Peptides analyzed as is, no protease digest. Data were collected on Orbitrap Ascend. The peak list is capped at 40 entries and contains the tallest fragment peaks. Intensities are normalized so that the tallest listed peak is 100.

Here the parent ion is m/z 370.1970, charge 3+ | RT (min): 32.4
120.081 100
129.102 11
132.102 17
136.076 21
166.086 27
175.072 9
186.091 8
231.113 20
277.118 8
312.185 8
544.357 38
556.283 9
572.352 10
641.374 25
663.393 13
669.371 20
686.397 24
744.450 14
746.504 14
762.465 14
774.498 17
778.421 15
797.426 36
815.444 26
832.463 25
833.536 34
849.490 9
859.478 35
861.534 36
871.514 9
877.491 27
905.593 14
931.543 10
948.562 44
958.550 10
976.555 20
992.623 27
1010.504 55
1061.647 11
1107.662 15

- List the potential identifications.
  RKSSINEQF
Assignment confidence: 98%

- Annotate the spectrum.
  120.08 = Imm-F, 166.09 = y1, 277.12 = y2-NH3, 544.36 = a5, 572.35 = b5, 669.37 = b6-NH3, 686.40 = b6, 797.43 = b7-H2O, 815.44 = b7
Probably co-isolated: DSYRKKVVL/3 at m/z 369.89, with 132.10 = y1, 778.42 = b6, 877.49 = b7, 905.59 = y7, 976.56 = b8, 992.62 = y8